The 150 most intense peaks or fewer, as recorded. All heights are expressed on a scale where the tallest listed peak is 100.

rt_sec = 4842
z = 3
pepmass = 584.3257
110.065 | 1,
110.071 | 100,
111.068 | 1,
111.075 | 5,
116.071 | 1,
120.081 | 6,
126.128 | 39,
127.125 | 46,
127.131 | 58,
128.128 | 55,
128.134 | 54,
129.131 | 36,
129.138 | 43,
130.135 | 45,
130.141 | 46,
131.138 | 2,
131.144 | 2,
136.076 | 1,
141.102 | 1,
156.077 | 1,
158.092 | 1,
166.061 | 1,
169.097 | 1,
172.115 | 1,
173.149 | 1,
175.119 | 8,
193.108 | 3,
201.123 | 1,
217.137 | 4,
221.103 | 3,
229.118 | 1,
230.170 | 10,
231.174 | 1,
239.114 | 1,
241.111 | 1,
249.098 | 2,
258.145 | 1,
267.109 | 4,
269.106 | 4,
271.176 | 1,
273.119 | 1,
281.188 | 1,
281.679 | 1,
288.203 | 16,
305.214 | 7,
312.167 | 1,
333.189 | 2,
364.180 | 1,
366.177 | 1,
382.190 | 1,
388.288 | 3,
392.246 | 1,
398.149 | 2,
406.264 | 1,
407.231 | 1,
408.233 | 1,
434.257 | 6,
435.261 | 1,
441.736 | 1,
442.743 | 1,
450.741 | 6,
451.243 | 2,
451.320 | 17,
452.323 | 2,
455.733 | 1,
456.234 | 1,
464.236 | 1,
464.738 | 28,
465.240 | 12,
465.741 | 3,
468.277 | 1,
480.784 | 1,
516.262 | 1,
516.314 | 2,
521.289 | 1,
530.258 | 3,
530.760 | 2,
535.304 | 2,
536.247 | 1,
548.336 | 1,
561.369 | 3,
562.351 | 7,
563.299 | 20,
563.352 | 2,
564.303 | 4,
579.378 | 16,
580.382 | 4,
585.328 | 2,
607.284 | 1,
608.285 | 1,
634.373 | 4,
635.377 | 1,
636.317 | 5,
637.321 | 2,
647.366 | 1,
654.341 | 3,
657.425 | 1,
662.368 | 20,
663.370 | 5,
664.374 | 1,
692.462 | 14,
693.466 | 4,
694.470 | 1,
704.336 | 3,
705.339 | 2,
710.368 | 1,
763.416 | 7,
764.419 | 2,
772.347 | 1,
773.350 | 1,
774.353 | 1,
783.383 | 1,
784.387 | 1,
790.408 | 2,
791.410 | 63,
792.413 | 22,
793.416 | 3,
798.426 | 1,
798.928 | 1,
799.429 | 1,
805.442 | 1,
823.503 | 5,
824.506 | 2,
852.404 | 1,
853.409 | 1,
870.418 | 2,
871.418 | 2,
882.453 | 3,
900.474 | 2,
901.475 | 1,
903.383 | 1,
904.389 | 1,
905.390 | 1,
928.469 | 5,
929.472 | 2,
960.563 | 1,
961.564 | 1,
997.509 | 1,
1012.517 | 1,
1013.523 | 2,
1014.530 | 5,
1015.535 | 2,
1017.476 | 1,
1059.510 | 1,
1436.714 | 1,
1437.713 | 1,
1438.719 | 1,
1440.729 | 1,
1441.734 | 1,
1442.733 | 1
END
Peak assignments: 451.320 is y1 +K[TMTpro], 579.378 is y2 +Q, 692.462 is y3 +I, 823.503 is y4 +M, 960.563 is y5 +H, 480.784 is y5(2+), 434.257 is b1 +[TMTpro]-E, 563.299 is b2 +E, 662.368 is b3 +V, 791.410 is b4 +E, 928.469 is b5 +H, 464.738 is b5(2+), 1059.510 is b6 +M, 530.258 is b6(2+), 561.369 is y2-H2O, 562.351 is y2-NH3, 281.679 is y2-NH3(2+), 455.733 is b5-H2O(2+), 406.264 is a1, 535.304 is a2, 634.373 is a3, 763.416 is a4, 900.474 is a5, 201.123 is EV-CO internal, 229.118 is EV internal, 239.114 is EH-CO internal, 241.111 is HM-CO internal, 249.098 is EH-H2O internal, 267.109 is EH internal, 269.106 is HM internal, 366.177 is VEH internal, 382.190 is HMI internal, 398.149 is EHM internal, 110.071 is H immonium, 305.214 is cleaved tag, 126.128 is reporter, 127.125 is reporter, 127.131 is reporter, 128.128 is reporter, 128.134 is reporter, 129.131 is reporter, 129.138 is reporter, 130.135 is reporter, 130.141 is reporter, 131.138 is reporter, 131.144 is reporter, 111.075 is H immonium+i, 435.261 is b1+i, 452.323 is y1+i, 456.234 is b5-H2O(2+)+i, 465.240 is b5(2+)+i, 465.741 is b5(2+)+2i, 530.760 is b6(2+)+i, 563.352 is y2-NH3+i, 564.303 is b2+i, 580.382 is y2+i, 635.377 is a3+i, 663.370 is b3+i, 664.374 is b3+2i, 693.466 is y3+i, 694.470 is y3+2i, 764.419 is a4+i, 792.413 is b4+i, 793.416 is b4+2i, 824.506 is y4+i, 901.475 is a5+i, 929.472 is b5+i, 961.564 is y5+i
Candidate peptides:
1. [TMTpro]-EEVEHMIQK[TMTpro], high, 99%
Calculated mass: 1749.9581 Da
Precursor mass error: -1.6 ppm
Protein match: Zinc finger protein 346 (ZNF346, Q9UL40)
Observed mass: 1749.955 Da
Order not shown by the fragments: none

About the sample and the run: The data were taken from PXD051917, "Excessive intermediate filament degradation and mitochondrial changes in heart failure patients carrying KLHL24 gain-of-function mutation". This sample is of Homo sapiens origin. Digest: trypsin. Data were collected with HCD fragmentation on Orbitrap Exploris 480.